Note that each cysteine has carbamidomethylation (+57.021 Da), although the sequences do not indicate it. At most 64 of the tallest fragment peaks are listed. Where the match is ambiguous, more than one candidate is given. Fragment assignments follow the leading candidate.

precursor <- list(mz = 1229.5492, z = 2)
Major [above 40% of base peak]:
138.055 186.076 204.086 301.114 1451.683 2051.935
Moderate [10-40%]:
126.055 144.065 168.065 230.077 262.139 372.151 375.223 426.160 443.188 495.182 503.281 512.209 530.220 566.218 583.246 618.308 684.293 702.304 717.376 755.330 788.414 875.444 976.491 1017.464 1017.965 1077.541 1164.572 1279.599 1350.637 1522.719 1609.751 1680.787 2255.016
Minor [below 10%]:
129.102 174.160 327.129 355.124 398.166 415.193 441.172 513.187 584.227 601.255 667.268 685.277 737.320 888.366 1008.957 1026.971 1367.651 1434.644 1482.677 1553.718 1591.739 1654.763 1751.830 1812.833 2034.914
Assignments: y2+ = 262.139, y3+ = 375.223, y4+ = 503.281, y5+ = 618.308, y6+ = 717.376, y7+ = 788.414, y8+ = 875.444, y9+ = 976.491, y10+ = 1077.541, y11+ = 1164.572, y12+ = 1279.599, y13+ = 1350.637, y14+ = 1451.683, y15+ = 1522.719, y16+ = 1609.751, y17+ = 1680.787, y18+ = 1751.830, b2+ = 230.077, b3+ = 301.114, b4+ = 372.151, b5+ = 443.188, b6+ = 530.220, b7+ = 601.255, b8+ = 702.304, b10+ = 888.366, b16+ = 1434.644, y1-H2O+ = 129.102, y16-H2O+ = 1591.739, b4-NH3+ = 355.124, b5-NH3+ = 426.160, b6-H2O+ = 512.209, b6-NH3+ = 513.187, b7-H2O+ = 583.246, b7-NH3+ = 584.227, b8-H2O+ = 684.293, b8-NH3+ = 685.277, b9-H2O+ = 755.330, a5+ = 415.193, ox HexNAc fragment = 138.055, ox HexNAc fragment = 144.065, ox HexNAc-2H2O = 168.065, ox HexNAc-H2O = 186.076, ox HexNAc = 204.086, Y0+ = 2051.935, Y1+ = 2255.016
ID: DNAAASATADSTTSAVDQLDK, carrying O-linked sugar of composition HexNAc2 (+406.159 Da) at an undetermined site
Confidence in the match: 90%
Runners-up: -

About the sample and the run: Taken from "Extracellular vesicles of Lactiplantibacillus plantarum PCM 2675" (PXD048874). Proteins carried in extracellular vesicles of the probiotic Lactiplantibacillus plantarum PCM 2675 were identified by shotgun proteomics. Vesicles were isolated from cells grown on MRS agar, and two biological replicates were analysed; there is no comparison group in this dataset. Proteins were proteolysed with trypsin. Acquisition was done on Q Exactive HF.